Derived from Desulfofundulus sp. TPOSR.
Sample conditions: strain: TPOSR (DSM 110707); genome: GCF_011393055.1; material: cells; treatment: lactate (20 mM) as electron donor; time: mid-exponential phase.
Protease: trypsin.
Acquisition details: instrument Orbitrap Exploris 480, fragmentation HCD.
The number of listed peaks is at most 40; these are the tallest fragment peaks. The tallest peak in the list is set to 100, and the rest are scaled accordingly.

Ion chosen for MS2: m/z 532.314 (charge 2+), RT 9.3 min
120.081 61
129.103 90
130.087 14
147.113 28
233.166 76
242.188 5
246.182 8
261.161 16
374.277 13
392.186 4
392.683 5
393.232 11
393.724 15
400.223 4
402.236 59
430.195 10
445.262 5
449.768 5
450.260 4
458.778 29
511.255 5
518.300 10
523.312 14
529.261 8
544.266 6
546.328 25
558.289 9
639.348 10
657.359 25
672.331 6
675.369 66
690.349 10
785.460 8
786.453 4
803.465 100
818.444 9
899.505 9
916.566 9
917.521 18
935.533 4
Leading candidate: FLKEGDKVK (0.99)
Modifications: none | Source protein: Translation initiation factor IF-3 (infC, A0A1M6F777) | Neutral mass: 1062.613 Da | Order not shown by the fragments: G5-D6
Identified fragments: 803.465: y7; 129.103: y1-H2O; 233.166: a2; 675.369: y6; 120.081: F immonium; 402.236: y7++; 458.778: y8++; 147.113: y1; 546.328: y5; 657.359: y6-H2O; 917.521: b8; 261.161: b2; 393.724: y7-NH3++; 130.087: y1-NH3; 523.312: parent-H2O++; 374.277: y3; 393.232: y7-H2O++; 518.300: b4; 690.349: b6; 430.195: internal-KEGD; 899.505: b8-H2O; 558.289: b5-NH3; 818.444: b7; 785.460: y7-H2O; 246.182: y2; 672.331: b6-H2O; 242.188: internal-LK; 400.223: internal-GDKV